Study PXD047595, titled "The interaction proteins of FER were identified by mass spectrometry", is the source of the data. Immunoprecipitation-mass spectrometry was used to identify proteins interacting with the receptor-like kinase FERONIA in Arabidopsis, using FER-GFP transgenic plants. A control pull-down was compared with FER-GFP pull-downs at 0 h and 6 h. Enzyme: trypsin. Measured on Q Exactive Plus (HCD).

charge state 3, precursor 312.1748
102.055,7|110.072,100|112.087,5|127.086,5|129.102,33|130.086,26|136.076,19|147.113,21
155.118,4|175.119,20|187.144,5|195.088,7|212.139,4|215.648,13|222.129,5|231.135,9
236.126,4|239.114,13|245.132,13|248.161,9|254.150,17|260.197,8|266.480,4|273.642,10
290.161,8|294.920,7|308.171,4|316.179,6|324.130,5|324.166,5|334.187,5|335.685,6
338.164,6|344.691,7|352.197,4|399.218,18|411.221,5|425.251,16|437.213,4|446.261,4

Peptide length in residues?
8 amino acid residues.

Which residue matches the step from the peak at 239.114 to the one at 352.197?
The gap amounts to 113.083; the matching residue is leucine or isoleucine (L/I) at residue mass 113.084.

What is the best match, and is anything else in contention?
1. HTIHGEIK	99%

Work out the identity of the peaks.
110.072 (imm H) | 129.102 (y1-H2O+) | 130.086 (y1-NH3+) | 147.113 (y1+) | 239.114 (b2+) | 245.132 (b4++) | 273.642 (b5++) | 260.197 (y2+) | 195.088 (internal HG) | 102.055 (imm E) | 338.164 (b6++) | 334.187 (b3-H2O+) | 324.130 (internal HGE) | 308.171 (internal IHG) | 437.213 (internal IHGE) | 352.197 (b3+) | 236.126 (b4-H2O++) | 446.261 (y4+)

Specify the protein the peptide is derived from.
Large ribosomal subunit protein bL33c (rpl33, P56796), residues 58 to 65.